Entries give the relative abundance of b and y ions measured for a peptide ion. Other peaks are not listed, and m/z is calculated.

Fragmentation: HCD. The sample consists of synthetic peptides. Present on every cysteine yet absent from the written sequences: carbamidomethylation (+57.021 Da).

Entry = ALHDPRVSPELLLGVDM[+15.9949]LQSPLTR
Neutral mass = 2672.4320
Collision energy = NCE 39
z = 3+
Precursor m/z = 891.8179
175.119 [58] [y1+]
185.128 [8] [b2+]
276.167 [18] [y2+]
322.187 [37] [b3+]
437.214 [52] [b4+]
438.738 [8] [b8++]
486.303 [75] [y4+]
534.267 [11] [b5+]
551.786 [87] [b10++]
573.336 [95] [y5+]
608.328 [87] [b11++]
664.870 [28] [b12++]
690.368 [5] [b6+]
701.394 [64] [y6+]
749.922 [7] [b14++]
789.437 [6] [b7+]
814.478 [51] [y7+]
876.469 [16] [b8+]
961.514 [11] [y8+]
1076.541 [17] [y9+]
1102.564 [100] [b10+]
1215.648 [48] [b11+]
1232.630 [18] [y11+]
1301.705 [14] [y23++]
1328.732 [17] [b12+]
1345.714 [5] [y12+]

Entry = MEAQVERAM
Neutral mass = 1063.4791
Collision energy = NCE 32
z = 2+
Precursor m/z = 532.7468
150.058 [3] [y1+]
221.095 [2] [y2+]
261.090 [52] [b2+]
332.127 [13] [b3+]
367.187 [1] [y6++]
377.197 [12] [y3+]
460.186 [4] [b4+]
506.239 [31] [y4+]
605.308 [55] [y5+]
733.366 [35] [y6+]
804.403 [100] [y7+]
844.398 [2] [b7+]
915.435 [7] [b8+]
933.446 [29] [y8+]

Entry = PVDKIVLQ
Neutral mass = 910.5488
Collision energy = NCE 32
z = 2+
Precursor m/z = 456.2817
147.076 [100] [y1+]
197.128 [15] [b2+]
260.160 [30] [y2+]
277.171 [2] [b5++]
312.155 [14] [b3+]
326.705 [5] [b6++]
359.229 [3] [y3+]
383.247 [2] [b7++]
440.250 [29] [b4+]
472.313 [2] [y4+]
553.334 [32] [b5+]
600.408 [2] [y5+]
652.403 [29] [b6+]
715.435 [23] [y6+]
765.487 [13] [b7+]
814.503 [13] [y7+]

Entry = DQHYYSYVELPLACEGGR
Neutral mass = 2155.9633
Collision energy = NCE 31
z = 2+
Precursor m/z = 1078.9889
175.119 [17] [y1+]
289.162 [13] [y3+]
381.152 [100] [b3+]
544.215 [42] [b4+]
578.235 [8] [y5+]
707.278 [12] [b5+]
794.310 [12] [b6+]
859.409 [61] [y8+]
957.446 [7] [y16++]
972.493 [37] [y9+]
1056.442 [16] [b8+]
1101.536 [32] [y10+]
1185.485 [10] [b9+]
1200.604 [25] [y11+]
1298.569 [9] [b10+]
1363.667 [25] [y12+]
1450.699 [45] [y13+]
1613.763 [53] [y14+]
1776.826 [22] [y15+]

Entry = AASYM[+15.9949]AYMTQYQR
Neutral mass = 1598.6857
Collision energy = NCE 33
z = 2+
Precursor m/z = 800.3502
143.081 [12] [b2+]
175.119 [17] [y1+]
230.114 [17] [b3+]
303.178 [11] [y2+]
393.177 [5] [b4+]
466.241 [17] [y3+]
540.212 [5] [b5+]
594.299 [18] [y4+]
604.265 [3] [y9++]
611.249 [3] [b6+]
695.347 [44] [y5+]
774.313 [1] [b7+]
826.388 [74] [y6+]
989.451 [83] [y7+]
1060.488 [100] [y8+]
1207.523 [19] [y9+]
1457.619 [1] [y11+]

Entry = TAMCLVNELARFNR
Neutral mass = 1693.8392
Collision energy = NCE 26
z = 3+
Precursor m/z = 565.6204
173.092 [22] [b2+]
304.133 [3] [b3+]
464.163 [2] [b4+]
510.273 [10] [y8++]
559.807 [30] [y9++]
616.349 [47] [y10++]
696.364 [91] [y11++]
761.885 [100] [y12++]
797.403 [11] [y13++]

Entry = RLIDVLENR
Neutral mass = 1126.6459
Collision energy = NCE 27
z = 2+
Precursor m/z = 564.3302
175.119 [22] [y1+]
270.192 [2] [b2+]
289.162 [97] [y2+]
383.277 [5] [b3+]
418.204 [2] [y3+]
498.303 [96] [b4+]
531.289 [3] [y4+]
597.372 [12] [b5+]
630.357 [100] [y5+]
710.456 [15] [b6+]
745.384 [8] [y6+]
839.499 [90] [b7+]
858.468 [10] [y7+]
953.541 [15] [b8+]
971.552 [22] [y8+]

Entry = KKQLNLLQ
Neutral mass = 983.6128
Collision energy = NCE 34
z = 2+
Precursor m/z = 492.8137
147.076 [100] [y1+]
257.197 [7] [b2+]
260.160 [25] [y2+]
306.695 [2] [b5++]
363.237 [8] [b6++]
385.256 [6] [b3+]
419.779 [2] [b7++]
498.340 [10] [b4+]
612.383 [12] [b5+]
725.467 [38] [b6+]
838.551 [22] [b7+]
856.525 [3] [y7+]

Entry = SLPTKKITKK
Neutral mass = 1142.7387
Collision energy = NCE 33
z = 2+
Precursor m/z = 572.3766
147.113 [16] [y1+]
201.123 [10] [b2+]
275.208 [4] [y2+]
373.268 [2] [y6++]
376.255 [4] [y3+]
423.792 [4] [y7++]
472.319 [100] [y8++]
489.340 [6] [y4+]
499.324 [2] [b9++]
528.861 [3] [y9++]
617.434 [9] [y5+]
655.414 [2] [b6+]
745.529 [10] [y6+]
768.498 [2] [b7+]
846.577 [13] [y7+]
869.545 [2] [b8+]
943.630 [41] [y8+]

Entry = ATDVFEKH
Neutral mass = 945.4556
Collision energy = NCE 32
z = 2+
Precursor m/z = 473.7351
156.077 [100] [y1+]
173.092 [38] [b2+]
280.645 [4] [y4++]
284.172 [35] [y2+]
288.119 [38] [b3+]
330.179 [19] [y5++]
387.187 [6] [b4+]
387.693 [13] [y6++]
413.214 [21] [y3+]
438.217 [31] [y7++]
560.283 [81] [y4+]
659.351 [41] [y5+]
774.378 [55] [y6+]
875.426 [8] [y7+]

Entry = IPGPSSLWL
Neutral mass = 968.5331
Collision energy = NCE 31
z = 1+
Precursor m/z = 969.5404
211.144 [16] [b2+]
268.166 [6] [b3+]
452.250 [5] [b5+]
539.282 [30] [b6+]
652.366 [31] [b7+]
702.382 [14] [y6+]
759.404 [9] [y7+]
838.446 [33] [b8+]
856.456 [100] [y8+]

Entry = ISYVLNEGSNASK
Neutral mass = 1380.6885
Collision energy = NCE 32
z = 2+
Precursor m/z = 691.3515
147.113 [13] [y1+]
201.123 [23] [b2+]
234.145 [12] [y2+]
305.182 [8] [y3+]
364.187 [25] [b3+]
419.225 [12] [y4+]
460.228 [2] [y9++]
463.255 [12] [b4+]
506.257 [11] [y5+]
563.278 [43] [y6+]
591.293 [2] [y11++]
692.321 [27] [y7+]
806.364 [74] [y8+]
919.448 [100] [y9+]
1018.516 [36] [y10+]
1181.580 [21] [y11+]
1268.612 [25] [y12+]

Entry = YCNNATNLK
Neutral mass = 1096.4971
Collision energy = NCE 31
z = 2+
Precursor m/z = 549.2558
147.113 [14] [y1+]
260.197 [11] [y2+]
324.101 [38] [b2+]
374.240 [15] [y3+]
438.144 [3] [b3+]
467.724 [23] [y8++]
475.287 [25] [y4+]
546.325 [22] [y5+]
552.187 [2] [b4+]
623.224 [3] [b5+]
660.367 [27] [y6+]
774.410 [100] [y7+]
934.441 [41] [y8+]
951.399 [1] [b8+]